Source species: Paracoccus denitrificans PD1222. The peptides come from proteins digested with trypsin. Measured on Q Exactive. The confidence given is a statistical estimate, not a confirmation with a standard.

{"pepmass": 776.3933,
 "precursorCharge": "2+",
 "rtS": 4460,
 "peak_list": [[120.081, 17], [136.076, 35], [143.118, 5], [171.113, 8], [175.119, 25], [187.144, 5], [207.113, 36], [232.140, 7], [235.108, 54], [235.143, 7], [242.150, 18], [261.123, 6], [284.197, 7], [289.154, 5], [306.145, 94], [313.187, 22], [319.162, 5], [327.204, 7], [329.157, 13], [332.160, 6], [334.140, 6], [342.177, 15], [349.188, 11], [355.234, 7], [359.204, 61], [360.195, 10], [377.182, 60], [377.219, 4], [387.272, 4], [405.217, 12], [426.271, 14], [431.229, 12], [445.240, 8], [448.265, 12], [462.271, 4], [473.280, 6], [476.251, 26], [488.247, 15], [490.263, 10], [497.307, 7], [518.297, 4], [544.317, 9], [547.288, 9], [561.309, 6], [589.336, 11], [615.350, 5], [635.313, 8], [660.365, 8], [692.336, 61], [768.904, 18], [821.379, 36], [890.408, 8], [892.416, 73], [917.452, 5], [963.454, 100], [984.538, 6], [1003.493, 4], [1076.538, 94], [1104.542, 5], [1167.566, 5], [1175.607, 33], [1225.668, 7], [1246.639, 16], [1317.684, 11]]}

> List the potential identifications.
1. AYAAVLAAEGFEPSR (99%)

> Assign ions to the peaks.
175.12	y1
359.20	y3
488.25	y4
635.31	y5
692.34	y6
821.38	y7
892.42	y8
963.45	y9
1076.54	y10
1175.61	y11
1246.64	y12
1317.68	y13
235.11	b2
306.15	b3
377.18	b4
476.25	b5
589.34	b6
660.37	b7
342.18	y3-NH3
207.11	a2
349.19	a4
143.12	internal-AV-CO
171.11	internal-AV
242.15	internal-AAV
284.20	internal-AVL
355.23	internal-AAVL
120.08	imm. F
136.08	imm. Y
Looks chimeric with: ADFNTIDDLDLDGK [z=2] - y3 319.16, b3 334.14, y8 890.41, y9 1003.49, y10 1104.54